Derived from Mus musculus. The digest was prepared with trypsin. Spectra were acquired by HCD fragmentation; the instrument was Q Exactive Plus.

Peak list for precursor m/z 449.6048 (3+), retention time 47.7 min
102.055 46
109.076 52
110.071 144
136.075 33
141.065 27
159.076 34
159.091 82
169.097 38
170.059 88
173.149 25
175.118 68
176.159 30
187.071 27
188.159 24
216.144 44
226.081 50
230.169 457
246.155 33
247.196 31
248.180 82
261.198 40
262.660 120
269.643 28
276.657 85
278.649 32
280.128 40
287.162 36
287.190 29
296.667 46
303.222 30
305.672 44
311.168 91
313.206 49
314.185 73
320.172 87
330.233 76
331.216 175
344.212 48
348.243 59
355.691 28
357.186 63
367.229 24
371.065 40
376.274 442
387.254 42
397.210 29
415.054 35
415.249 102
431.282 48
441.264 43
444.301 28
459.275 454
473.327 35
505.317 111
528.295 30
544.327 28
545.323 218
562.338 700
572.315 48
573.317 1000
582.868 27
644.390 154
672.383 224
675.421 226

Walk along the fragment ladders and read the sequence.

The precursor's neutral mass is 1345.793 Da, given m/z 449.6048 and charge 3+.

The y series goes from the C-terminus, and its starting value is water plus a proton (19.018):
y1 376.274: +357.256 = K(+229.16)
y2 505.317: +129.043 = E
y3 562.338: +57.021 = G
y4 675.421: +113.083 = L/I
Gap from the last y ion to MH+: 671.38 = residues not identified by this step

b ladder, starting at 1.007 for a proton, read from the N-terminus:
b1 331.216: +330.209 = T with the terminal +229.16
b2 459.275: +128.059 = Q
b3 573.317: +114.042 = N
b4 672.383: +99.066 = V

The peptide that matches is (tmt)-TQNVLGEK(tmt), with a calculated mass of 1345.797 Da. Telling L from I takes more than these masses.

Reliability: high
What each peak is:
y1 376.27
y2 505.32
y3 562.34
y4 675.42
b1 331.22
b2 459.28
b3 573.32
b4 672.38
y3-H2O 544.33
b2-H2O 441.26
a1 303.22
a2 431.28
a3 545.32
a4 644.39
GE-CO internal 159.08
GE internal 187.07
imm(E) 102.06
tag ion 230.17